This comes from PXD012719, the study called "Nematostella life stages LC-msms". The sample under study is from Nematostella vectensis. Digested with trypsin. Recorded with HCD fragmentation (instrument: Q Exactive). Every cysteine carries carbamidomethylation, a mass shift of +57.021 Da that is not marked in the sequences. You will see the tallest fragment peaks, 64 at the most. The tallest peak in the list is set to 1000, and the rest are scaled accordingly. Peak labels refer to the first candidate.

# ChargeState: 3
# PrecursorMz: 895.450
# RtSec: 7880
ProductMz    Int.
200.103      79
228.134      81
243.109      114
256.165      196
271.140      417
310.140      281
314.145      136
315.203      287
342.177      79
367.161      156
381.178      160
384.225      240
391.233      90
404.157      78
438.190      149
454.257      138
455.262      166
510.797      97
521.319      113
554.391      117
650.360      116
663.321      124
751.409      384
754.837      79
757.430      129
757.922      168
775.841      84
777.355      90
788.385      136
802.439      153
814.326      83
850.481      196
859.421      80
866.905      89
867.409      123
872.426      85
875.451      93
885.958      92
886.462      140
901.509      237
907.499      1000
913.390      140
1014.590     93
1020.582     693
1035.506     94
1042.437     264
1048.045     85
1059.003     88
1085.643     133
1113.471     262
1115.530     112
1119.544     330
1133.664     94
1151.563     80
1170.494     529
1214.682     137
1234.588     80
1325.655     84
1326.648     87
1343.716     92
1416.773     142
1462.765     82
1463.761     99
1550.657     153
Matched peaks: {"271.14": "b2+", "384.23": "b3+", "455.26": "b4+", "788.39": "y7+", "872.43": "y16++", "1059.00": "y19++", "1119.54": "y10+"}
Rank 1: [Carbamyl]-QVLALCVNPALLDDPSFPSDAKDR
P(correct): 40%
Other contenders: none found